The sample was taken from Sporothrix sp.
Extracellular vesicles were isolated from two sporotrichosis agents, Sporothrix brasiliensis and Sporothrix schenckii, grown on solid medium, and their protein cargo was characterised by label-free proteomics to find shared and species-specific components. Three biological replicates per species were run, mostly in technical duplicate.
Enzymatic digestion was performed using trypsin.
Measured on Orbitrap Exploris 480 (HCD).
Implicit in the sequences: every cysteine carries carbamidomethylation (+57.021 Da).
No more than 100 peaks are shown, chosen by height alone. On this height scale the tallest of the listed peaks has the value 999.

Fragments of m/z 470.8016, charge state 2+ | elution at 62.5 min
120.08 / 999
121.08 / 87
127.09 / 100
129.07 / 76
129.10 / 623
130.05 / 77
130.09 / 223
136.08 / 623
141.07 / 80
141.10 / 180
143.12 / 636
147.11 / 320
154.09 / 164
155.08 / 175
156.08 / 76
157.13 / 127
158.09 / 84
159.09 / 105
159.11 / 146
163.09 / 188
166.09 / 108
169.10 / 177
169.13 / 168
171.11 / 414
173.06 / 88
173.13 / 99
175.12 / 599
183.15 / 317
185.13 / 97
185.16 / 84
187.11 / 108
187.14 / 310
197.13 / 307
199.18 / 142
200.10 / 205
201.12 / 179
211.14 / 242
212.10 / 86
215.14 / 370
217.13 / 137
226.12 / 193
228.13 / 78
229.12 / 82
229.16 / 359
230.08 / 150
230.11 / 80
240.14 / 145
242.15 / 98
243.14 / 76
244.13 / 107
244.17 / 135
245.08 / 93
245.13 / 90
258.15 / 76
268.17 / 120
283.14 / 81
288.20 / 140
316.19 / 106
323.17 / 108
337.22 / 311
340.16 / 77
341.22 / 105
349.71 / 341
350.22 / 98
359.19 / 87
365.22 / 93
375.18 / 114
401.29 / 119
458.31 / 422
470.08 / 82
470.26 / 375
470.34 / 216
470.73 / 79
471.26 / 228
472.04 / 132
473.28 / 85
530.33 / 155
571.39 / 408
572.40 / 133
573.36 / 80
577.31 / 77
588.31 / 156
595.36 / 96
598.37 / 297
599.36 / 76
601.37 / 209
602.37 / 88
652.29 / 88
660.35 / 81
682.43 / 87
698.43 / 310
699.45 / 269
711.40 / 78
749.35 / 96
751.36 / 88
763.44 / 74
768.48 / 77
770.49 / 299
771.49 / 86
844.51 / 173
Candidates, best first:
  GLAQIGIIR (99%)
Chemical formula: C42H77N13O11; Monoisotopic mass: 939.5866 Da; Precursor mass error: +2.2 ppm; Intensity explained: 21%; Bond coverage: 7 of 8; Protein match: Lysophospholipase NTE1 (NTE1, A0ABP0CFY0); Order not shown by the fragments: G1-L2
Assigned peaks: 143.12: a2 | 158.09: y1-17 | 171.11: b2 | 175.12: y1 | 242.15: b3 | 288.20: y2 | 401.29: y3 | 458.31: y4 | 571.39: y5 | 572.40: y5 13C | 682.43: y6-17 | 699.45: y6 | 770.49: y7 | 771.49: y7 13C